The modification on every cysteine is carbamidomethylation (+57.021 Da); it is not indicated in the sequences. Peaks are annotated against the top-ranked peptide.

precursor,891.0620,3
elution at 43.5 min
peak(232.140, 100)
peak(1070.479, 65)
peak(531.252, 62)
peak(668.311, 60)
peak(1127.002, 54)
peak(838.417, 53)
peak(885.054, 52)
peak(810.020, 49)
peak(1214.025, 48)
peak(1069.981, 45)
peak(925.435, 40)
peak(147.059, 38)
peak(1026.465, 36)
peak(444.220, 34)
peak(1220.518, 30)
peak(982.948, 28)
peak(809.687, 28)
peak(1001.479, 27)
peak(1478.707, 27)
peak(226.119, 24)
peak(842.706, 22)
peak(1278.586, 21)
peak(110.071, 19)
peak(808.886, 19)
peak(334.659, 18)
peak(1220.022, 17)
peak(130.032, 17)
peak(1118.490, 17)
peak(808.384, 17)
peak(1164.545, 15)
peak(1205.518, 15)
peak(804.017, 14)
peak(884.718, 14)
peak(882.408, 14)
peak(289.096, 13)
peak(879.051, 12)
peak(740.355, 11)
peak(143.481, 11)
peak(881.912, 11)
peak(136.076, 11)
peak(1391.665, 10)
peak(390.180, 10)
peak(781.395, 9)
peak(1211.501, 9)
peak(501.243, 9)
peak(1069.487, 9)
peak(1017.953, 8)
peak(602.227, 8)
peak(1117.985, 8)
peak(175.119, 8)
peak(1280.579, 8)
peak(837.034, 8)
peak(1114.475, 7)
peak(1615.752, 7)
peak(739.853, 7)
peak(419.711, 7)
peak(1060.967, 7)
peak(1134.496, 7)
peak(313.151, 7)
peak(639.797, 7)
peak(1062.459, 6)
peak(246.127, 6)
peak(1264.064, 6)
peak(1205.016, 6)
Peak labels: none made
Candidate sequences: no peptide assigned
Measured neutral mass: 2670.164 Da

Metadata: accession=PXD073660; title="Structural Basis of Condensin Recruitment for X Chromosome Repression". The sample material stems from Caenorhabditis elegans. Protease: trypsin. Instrument: Orbitrap Ascend.